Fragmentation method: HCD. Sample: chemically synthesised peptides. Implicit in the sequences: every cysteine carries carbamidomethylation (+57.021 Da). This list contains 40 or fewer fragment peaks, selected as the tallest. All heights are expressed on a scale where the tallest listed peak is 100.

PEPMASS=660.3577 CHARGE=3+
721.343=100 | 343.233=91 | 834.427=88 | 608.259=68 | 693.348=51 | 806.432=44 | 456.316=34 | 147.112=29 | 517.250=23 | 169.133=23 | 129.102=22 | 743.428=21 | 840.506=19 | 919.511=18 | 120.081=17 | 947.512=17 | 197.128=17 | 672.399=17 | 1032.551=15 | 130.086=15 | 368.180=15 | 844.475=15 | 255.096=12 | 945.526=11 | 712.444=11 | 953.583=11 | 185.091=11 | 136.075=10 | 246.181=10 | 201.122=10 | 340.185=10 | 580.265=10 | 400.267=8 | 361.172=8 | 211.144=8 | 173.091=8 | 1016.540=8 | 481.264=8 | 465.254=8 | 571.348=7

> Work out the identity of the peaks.
mz,ion
147.112,y1
246.181,y2
343.233,y3
456.316,y4
571.348,y5
743.428,y7
844.475,y8
945.526,y9
1032.551,y10
608.259,b5
721.343,b6
361.172,b6^2+
834.427,b7
947.512,b8
129.102,y1-H2O
130.086,y1-NH3
465.254,b8-H2O^2+
1016.540,b9-H2O
580.265,a5
693.348,a6
806.432,a7
919.511,a8
169.133,internal PV-CO
173.091,internal TA
197.128,internal PV
201.122,internal LS
211.144,internal LP
120.081,F immonium

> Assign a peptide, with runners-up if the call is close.
RGFSCLLLSTTATDLPVK (almost certain, 99%)

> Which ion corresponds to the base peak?
The signal at m/z 721.343 is annotated b6: the first 6 residues (RGFSCL), charge 1+.

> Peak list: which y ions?
y1, y2, y3, y4, y5, y7, y8, y9 and y10.

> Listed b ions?
b5, b6, b7 and b8.